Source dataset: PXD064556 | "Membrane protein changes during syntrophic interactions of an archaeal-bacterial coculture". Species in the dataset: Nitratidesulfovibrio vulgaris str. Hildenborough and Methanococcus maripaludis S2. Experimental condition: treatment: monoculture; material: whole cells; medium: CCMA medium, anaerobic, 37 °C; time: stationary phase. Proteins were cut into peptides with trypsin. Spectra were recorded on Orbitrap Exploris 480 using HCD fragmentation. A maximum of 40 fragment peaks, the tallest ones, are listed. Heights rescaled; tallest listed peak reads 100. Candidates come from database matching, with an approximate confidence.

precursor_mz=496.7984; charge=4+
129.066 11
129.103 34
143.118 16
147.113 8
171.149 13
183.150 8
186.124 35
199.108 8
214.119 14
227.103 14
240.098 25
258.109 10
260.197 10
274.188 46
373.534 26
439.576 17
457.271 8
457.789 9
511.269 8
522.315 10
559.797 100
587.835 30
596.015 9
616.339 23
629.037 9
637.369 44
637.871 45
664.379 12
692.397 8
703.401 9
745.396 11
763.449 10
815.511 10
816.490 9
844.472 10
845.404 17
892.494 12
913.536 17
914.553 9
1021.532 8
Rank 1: VVNRVEFVKPITLNDIK (good)
Calculated monoisotopic mass: 1983.1517 Da
Intensity explained: 19%
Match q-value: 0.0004
Protein: 5-methyltetrahydropteroyltriglutamate--homocystei ne S-methyltransferase (metE, Q6M070)
Location: 77-93
Taxon: Methanococcus maripaludis
Measured neutral mass: 1983.164 Da
Matched peaks:
129.066 11 unassigned
129.103 34 y1-H2O
143.118 16 unassigned
147.113 8 y1
171.149 13 a2
183.150 8 unassigned
186.124 35 unassigned
199.108 8 unassigned
214.119 14 unassigned
227.103 14 unassigned
240.098 25 unassigned
258.109 10 unassigned
260.197 10 y2
274.188 46 unassigned
373.534 26 unassigned
439.576 17 unassigned
457.271 8 y8²⁺
457.789 9 unassigned
511.269 8 unassigned
522.315 10 unassigned
559.797 100 unassigned
587.835 30 unassigned
596.015 9 y15³⁺
616.339 23 unassigned
629.037 9 y16³⁺
637.369 44 unassigned
637.871 45 unassigned
664.379 12 unassigned
692.397 8 unassigned
703.401 9 y6
745.396 11 unassigned
763.449 10 unassigned
815.511 10 unassigned
816.490 9 y7
844.472 10 b7
845.404 17 unassigned
892.494 12 unassigned
913.536 17 y8
914.553 9 unassigned
1021.532 8 unassigned
Probably mixed in: EQLPEEVFKDVR (3+), giving b2 258.109, y2 274.188, y5 664.379, y6 763.449, y7 892.494, y8 1021.532